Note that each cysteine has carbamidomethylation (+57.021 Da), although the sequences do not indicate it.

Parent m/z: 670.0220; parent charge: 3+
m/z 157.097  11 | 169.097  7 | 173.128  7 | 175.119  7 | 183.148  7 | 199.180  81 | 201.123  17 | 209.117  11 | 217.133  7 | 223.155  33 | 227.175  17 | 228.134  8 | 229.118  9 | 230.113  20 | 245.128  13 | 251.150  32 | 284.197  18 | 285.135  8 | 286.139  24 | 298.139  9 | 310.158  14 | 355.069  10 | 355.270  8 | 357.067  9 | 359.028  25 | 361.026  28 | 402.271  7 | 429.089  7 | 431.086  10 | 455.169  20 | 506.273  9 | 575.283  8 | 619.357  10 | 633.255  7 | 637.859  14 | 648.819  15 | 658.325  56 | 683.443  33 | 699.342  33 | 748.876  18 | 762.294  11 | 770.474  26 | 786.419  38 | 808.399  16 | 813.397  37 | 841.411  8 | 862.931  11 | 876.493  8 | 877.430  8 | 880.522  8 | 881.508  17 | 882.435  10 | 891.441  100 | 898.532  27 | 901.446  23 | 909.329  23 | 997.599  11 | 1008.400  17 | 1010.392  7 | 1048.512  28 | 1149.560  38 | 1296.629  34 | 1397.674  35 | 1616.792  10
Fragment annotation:
ion	m/z
y1 +R	175.119
y6	658.325
y7 +K	786.419
y8 +D	901.446
y9 +F	1048.512
y10 +T	1149.560
y10++	575.283
y11 +F	1296.629
y11++	648.819
y12 +T	1397.674
y12++	699.342
y13++ +V	748.876
y14++ +E	813.397
y15++ +V	862.931
y16++ +G	891.441
b2 +LI	227.175
b3 +G	284.197
y16-H2O++	882.435
a2	199.180
int. GV	157.097
int. PA	169.097
int. VT-CO	173.128
int. VT	201.123
int. VE	229.118
int. GVE	286.139
Sequence: LIGVEVTFTFDKPANSNR
Conf.: confident, 99%
Could also be: none in contention
Modified residues: none
Formula: C90H142N24O28
Precursor error: +0.8 ppm
Bond coverage: 12 of 17
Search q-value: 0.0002
Residues the ladder does not order: P13-N17

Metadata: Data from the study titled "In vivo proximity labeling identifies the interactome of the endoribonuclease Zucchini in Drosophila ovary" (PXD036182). The sample analysed here came from Drosophila melanogaster. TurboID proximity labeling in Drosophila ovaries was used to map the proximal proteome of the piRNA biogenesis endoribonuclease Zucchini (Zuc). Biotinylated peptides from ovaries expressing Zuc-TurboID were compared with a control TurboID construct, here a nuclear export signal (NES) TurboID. Conditions of this sample: material: ovary; extract: streptavidin-enriched biotinylated peptides. Protein cleavage by trypsin. Fragmentation: HCD; instrument: Orbitrap Eclipse.